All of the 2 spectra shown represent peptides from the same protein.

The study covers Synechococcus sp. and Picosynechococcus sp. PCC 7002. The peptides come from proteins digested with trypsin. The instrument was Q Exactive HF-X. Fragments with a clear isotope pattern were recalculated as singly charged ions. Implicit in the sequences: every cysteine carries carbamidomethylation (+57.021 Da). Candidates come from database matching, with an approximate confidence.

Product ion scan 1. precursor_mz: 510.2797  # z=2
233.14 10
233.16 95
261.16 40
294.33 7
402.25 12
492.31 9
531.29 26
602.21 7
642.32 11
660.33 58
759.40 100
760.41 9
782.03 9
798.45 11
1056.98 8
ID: FLVEEVQR
Posterior probability: 0.98
Ions assigned: 233.16: a2, 261.16: b2, 402.25: y3, 531.29: y4, 642.32: y5-H2O, 660.33: y5, 759.40: y6

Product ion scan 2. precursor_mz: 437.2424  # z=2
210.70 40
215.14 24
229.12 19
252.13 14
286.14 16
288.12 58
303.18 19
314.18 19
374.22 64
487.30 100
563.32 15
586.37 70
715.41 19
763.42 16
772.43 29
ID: TGEVIAQR
Posterior probability: 0.99
Ions assigned: 229.12: int. EV, 288.12: b3, 303.18: y2, 374.22: y3, 487.30: y4, 586.37: y5, 715.41: y6, 772.43: y7

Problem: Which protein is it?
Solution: DNA-directed RNA polymerase subunit beta' (rpoC2, B1XHW1, Picosynechococcus sp.).

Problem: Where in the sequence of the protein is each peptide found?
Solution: TGEVIAQR (259-266), FLVEEVQR (1100-1107).

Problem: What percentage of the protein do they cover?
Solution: Out of 1331 residues, 16; that is 1%.